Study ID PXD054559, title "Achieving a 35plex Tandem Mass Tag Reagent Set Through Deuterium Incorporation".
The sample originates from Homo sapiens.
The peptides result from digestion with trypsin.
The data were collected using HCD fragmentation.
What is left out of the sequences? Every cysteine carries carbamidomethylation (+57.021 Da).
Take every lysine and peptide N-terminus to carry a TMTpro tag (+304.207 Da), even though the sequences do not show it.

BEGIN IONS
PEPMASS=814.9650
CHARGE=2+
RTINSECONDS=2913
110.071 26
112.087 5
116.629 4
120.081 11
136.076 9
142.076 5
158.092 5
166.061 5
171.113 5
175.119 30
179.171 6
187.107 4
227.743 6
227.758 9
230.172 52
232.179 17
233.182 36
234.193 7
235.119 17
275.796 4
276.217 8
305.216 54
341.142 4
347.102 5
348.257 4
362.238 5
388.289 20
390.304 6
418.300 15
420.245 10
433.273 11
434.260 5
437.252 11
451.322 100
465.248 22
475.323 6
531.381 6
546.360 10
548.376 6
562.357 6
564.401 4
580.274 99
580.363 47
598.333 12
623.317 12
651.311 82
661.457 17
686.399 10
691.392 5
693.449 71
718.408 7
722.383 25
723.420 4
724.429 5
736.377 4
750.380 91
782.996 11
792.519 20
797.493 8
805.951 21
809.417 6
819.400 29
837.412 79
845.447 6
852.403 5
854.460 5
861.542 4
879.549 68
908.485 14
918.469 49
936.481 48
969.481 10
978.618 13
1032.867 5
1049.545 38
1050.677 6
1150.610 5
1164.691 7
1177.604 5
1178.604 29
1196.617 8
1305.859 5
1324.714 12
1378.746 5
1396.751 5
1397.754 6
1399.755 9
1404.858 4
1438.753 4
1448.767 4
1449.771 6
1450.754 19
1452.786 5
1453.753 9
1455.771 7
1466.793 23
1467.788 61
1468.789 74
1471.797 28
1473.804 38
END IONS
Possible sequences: {"CDAVSVLEK": 0.99}
PTMs: only the fixed ones
Formula: C58[13C]14H123N13[15N]4O22S
Mass error: +3.3 ppm
Bond coverage: 8 of 8
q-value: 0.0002
Source protein: Cytoplasmic dynein 1 light intermediate chain 2 (DYNC1LI2, O43237)
Organism: Homo sapiens
Residues whose order the peaks leave open: none
What each peak is:
  451.322 y1
  580.363 y2
  693.449 y3
  792.519 y4
  879.549 y5
  978.618 y6
  1164.691 y8
  465.248 b1
  580.274 b2
  651.311 b3
  750.380 b4
  837.412 b5
  936.481 b6
  1178.604 b8
  562.357 y2-H2O
  861.542 y5-H2O
  819.400 b5-H2O
  918.469 b6-H2O
  437.252 a1
  623.317 a3
  722.383 a4
  809.417 a5
  908.485 a6
  1150.610 a8
  171.113 int(AV)
  187.107 int(VS)
  305.216 cleaved tag